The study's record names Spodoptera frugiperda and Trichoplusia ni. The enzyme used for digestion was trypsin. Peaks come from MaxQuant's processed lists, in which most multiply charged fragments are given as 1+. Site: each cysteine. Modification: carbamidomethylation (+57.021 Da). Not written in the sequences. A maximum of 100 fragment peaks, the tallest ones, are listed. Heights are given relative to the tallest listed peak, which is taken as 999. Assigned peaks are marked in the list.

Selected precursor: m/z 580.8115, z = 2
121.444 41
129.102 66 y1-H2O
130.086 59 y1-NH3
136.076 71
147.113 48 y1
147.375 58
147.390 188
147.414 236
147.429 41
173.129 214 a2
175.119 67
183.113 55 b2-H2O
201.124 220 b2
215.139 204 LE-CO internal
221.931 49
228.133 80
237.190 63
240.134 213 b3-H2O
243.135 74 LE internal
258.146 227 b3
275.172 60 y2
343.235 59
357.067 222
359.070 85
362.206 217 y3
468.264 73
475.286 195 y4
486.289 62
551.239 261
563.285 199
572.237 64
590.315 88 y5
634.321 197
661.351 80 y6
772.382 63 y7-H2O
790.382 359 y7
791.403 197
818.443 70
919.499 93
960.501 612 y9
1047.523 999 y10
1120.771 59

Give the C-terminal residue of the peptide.
Lysine (K)

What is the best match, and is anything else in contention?
ISGLEADLSQK
Probability: 99%

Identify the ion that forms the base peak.
m/z 1047.523 is due to y10, that is, the last 10 residues (SGLEADLSQK), charge 1+.

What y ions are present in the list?
y1, y2, y3, y4, y5, y6, y7, y9 and y10.